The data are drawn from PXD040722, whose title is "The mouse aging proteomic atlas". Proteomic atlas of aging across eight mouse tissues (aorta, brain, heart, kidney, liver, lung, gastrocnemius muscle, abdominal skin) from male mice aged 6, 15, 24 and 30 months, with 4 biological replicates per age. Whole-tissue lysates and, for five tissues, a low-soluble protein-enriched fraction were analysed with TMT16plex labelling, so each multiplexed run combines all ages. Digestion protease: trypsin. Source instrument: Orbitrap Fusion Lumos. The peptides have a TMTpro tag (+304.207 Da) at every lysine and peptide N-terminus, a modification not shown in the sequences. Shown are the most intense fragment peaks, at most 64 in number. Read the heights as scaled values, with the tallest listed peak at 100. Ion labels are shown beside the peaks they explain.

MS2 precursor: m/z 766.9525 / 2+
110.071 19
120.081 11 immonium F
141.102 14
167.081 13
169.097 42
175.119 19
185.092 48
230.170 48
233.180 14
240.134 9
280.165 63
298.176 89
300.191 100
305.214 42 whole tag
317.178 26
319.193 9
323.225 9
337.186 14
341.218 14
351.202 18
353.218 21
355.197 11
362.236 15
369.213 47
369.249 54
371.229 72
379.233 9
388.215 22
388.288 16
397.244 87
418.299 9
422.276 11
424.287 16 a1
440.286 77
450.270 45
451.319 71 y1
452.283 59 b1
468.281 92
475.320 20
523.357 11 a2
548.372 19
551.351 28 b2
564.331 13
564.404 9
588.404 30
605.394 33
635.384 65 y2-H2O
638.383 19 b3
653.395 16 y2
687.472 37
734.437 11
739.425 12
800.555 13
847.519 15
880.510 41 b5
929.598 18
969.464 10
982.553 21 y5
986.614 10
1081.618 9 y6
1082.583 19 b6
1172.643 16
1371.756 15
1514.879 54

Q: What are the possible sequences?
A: FVSELW[Oxidation]K 90%

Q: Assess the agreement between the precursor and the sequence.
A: +0.6 ppm, based on a calculated m/z of 766.9521.